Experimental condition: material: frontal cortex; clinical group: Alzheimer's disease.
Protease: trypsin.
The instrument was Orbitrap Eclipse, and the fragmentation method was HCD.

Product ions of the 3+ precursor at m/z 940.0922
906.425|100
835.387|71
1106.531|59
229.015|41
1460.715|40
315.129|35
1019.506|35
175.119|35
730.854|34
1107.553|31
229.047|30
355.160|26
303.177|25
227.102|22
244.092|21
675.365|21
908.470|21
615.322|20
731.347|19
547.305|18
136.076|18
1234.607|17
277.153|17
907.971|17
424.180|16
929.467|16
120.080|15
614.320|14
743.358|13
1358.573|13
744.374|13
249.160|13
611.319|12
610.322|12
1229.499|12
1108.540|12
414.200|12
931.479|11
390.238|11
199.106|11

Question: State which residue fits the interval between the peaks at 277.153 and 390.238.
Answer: Gap: 113.085 | Match: leucine or isoleucine (L/I) | Residue mass: 113.084

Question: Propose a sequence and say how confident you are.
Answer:
1. YLLFC[Carbamidomethyl]MENSAEPEQSLAC[Carbamidomethyl]QC[Carbamidomethyl]LVR - very strong

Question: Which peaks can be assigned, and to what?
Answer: y7 at 906.425 | y6 at 835.387 | y9 at 1106.531 | y12 at 1460.715 | y8 at 1019.506 | y1 at 175.119 | y12(2+) at 730.854 | int. PEQ at 355.160 | int. EP at 227.102 | int. EN at 244.092 | y5 at 675.365 | y4 at 547.305 | immonium Y at 136.076 | y10 at 1234.607 | b2 at 277.153 | immonium F at 120.080 | b11 at 1358.573 | a2 at 249.160 | b3 at 390.238 | int. EP-CO at 199.106

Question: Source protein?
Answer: Beta-lactoglobulin (LGB, P02754, Bos taurus), residues 118 to 140.

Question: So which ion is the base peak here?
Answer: Peak m/z 906.425 -> y7: the last 7 residues (ACQCLVR), charge 1+.

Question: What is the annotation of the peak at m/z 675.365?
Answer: At m/z 675.365: y5, corresponding to the last 5 residues (QCLVR), charge 1+.

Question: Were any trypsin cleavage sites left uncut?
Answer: It has none.